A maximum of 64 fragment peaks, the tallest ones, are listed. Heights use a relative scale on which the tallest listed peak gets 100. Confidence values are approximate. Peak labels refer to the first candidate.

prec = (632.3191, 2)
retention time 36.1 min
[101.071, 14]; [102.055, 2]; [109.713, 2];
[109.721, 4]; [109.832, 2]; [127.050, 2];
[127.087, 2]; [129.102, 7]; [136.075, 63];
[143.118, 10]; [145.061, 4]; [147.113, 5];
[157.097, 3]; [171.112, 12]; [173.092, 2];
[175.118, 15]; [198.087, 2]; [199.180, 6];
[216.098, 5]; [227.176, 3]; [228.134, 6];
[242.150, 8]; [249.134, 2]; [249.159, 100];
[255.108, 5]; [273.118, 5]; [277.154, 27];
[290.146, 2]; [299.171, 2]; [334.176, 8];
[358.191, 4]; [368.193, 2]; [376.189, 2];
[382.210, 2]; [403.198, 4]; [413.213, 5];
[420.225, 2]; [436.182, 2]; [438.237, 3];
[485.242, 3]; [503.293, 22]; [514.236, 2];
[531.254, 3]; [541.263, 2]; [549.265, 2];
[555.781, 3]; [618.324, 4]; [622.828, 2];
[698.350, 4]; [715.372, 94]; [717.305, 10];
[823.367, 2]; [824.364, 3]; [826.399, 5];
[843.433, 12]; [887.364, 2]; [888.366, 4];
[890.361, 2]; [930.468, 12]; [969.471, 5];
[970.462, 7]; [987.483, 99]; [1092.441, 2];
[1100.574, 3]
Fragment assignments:
175.12,y1
503.29,y4
618.32,y5
715.37,y6
358.19,y6++
843.43,y7
930.47,y8
987.48,y9
1100.57,y10
277.15,b2
334.18,b3
549.27,b5
698.35,y6-NH3
826.40,y7-NH3
413.21,y7-H2O++
969.47,y9-H2O
970.46,y9-NH3
485.24,y9-H2O++
403.20,b4-H2O
531.25,b5-H2O
249.16,a2
127.05,GS-H2O internal
143.12,IG-CO internal
145.06,GS internal
171.11,IG internal
198.09,SQ-H2O internal
216.10,SQ internal
242.15,QI internal
255.11,GSQ-H2O internal
273.12,GSQ internal
541.26,PDSQI internal
101.07,Q immonium
136.08,Y immonium
Call: YIGSQPDSQIR
Probability: 0.99
Other contenders: none in contention
Modifications: none; Elemental formula: C54H86N16O19; Monoisotopic mass: 1262.6255 Da; Precursor error: -1.5 ppm; Bonds covered: 8 of 10; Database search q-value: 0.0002; Protein: RNA helicase (AXG93_1130s1780, A0A176VG96); Position in protein: 1504-1514; Observed mass: 1262.624 Da; Order taken from the database: S8-I10

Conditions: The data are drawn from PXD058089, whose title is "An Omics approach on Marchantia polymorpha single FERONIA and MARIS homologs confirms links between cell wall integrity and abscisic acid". The sample material stems from Marchantia polymorpha. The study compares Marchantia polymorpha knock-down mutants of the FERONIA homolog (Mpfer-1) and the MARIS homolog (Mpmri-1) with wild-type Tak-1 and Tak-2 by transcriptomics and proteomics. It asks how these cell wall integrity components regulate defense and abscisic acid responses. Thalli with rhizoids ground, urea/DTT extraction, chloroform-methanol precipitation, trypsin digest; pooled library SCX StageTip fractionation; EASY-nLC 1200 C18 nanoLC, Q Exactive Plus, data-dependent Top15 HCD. Recorded for this sample: run type: fraction series; material: thallus with rhizoids; pooled conditions: Tak-1, Tak-2, Mpfer-1, Mpmri-1; extract: strong cation exchange fractionation; fraction: SCX fraction 5. Digestion of the proteins employed trypsin. Setup: Q Exactive Plus, HCD.